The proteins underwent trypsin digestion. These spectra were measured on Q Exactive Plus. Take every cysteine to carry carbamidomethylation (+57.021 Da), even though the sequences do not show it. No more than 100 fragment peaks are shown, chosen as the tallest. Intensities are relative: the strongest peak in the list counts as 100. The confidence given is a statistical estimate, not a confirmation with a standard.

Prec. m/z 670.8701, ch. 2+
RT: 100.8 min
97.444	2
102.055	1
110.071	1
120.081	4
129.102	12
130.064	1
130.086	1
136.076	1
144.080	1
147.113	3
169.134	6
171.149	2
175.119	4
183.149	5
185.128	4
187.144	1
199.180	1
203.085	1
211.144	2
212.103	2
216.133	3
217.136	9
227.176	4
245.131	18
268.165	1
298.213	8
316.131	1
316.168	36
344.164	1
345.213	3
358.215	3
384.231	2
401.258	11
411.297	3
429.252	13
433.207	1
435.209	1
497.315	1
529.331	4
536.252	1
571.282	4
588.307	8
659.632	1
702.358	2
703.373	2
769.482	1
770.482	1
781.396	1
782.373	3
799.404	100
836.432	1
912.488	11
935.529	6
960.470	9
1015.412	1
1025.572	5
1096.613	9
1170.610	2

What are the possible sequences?
LMALIPNPSTQR
Est. probability: 99%

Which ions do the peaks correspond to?
799.404,y7
316.168,b3
245.131,b2
429.252,b4
912.488,y8
401.258,a4
1096.613,y10
217.136,a2
298.213,int. ALI
588.307,y5
183.149,int. IP-CO
1025.572,y9
185.128,int. AL
227.176,int. LI
175.119,y1
571.282,y5-NH3
782.373,y7-NH3
212.103,int. PN
211.144,int. IP
702.358,y6
203.085,int. MA
199.180,int. LI-CO
781.396,y7-H2O

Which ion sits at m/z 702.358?
m/z 702.358 represents y6, namely the last 6 residues (NPSTQR), charge 1+.

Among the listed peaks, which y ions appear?
y1, y5, y6, y7, y8, y9 and y10.

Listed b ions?
b2, b3 and b4.